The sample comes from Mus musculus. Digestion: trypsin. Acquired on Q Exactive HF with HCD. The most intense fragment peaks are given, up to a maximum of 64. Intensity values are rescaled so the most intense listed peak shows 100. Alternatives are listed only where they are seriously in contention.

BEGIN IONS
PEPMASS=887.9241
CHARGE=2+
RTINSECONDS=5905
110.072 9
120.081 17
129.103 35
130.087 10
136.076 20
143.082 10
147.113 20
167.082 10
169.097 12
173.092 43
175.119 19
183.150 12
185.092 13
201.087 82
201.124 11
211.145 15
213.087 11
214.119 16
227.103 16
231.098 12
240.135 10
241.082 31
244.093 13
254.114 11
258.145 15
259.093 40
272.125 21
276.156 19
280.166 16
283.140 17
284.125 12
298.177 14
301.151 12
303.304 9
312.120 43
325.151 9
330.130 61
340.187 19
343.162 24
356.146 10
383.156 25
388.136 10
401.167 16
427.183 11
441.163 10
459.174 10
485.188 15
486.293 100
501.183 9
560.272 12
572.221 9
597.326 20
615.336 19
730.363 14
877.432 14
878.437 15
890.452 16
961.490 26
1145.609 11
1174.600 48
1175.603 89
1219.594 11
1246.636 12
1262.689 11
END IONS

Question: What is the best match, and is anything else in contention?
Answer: AEEEAAPSIFDEPLEK - confident, 99%

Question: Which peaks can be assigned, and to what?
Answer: y1 = 147.113, y2 = 276.156, y4 = 486.293, y5 = 615.336, y6 = 730.363, y7 = 877.432, y10 = 1174.600, b2 = 201.087, b3 = 330.130, b4 = 459.174, y1-H2O = 129.103, y1-NH3 = 130.087, y2-H2O = 258.145, y5-H2O = 597.326, b3-H2O = 312.120, b4-H2O = 441.163, a2 = 173.092, int(AA) = 143.082, int(PS-H2O) = 167.082, int(AP) = 169.097, int(PL-CO) = 183.150, int(PS) = 185.092, int(SI) = 201.124, int(PL) = 211.145, int(EP) = 227.103, int(EE-CO) = 231.098, int(AAP) = 240.135, int(EE-H2O) = 241.082, int(EAA-H2O) = 254.114, int(EE) = 259.093, int(EAA) = 272.125, int(PSI-H2O) = 280.166, int(PSI) = 298.177, int(EPL) = 340.187, int(EEE) = 388.136, int(EEAA) = 401.167, int(PSIFD) = 560.272, F immonium = 120.081, y7 isotope = 878.437

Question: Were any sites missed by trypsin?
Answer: No.

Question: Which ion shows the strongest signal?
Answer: Peak at m/z 486.293, assigned y4: the last 4 residues (PLEK), charge 1+.